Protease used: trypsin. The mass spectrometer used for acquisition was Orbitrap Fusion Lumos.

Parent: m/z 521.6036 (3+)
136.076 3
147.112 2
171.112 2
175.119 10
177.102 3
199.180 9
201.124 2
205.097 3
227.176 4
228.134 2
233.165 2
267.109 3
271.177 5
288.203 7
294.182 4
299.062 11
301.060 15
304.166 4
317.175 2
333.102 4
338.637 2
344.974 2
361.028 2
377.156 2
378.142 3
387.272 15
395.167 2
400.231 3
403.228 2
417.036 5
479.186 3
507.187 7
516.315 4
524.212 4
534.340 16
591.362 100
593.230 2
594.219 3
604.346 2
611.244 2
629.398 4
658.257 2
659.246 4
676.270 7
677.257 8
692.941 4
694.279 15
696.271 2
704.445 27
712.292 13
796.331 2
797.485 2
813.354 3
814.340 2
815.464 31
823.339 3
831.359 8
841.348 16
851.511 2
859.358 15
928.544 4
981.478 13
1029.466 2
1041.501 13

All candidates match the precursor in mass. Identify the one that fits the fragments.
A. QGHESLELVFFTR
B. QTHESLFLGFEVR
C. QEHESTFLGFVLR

C, sequence QEHESTFLGFVLR. The b and y ion matches total 1 for A, 3 for B and 13 for C.

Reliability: high, 99%
Fragment matches:
* 175.12 = y1
* 288.20 = y2
* 387.27 = y3
* 534.34 = y4
* 591.36 = y5
* 704.45 = y6
* 851.51 = y7
* 395.17 = b3
* 524.21 = b4
* 611.24 = b5
* 712.29 = b6
* 859.36 = b7
* 1029.47 = b9
* 271.18 = y2-17
* 377.16 = b3-18
* 378.14 = b3-17
* 507.19 = b4-17
* 593.23 = b5-18
* 594.22 = b5-17
* 694.28 = b6-18
* 841.35 = b7-18
* 831.36 = a7
* 171.11 = LG internal
* 177.10 = GF-28 internal
* 205.10 = GF internal
* 267.11 = EH internal
* 304.17 = GFV internal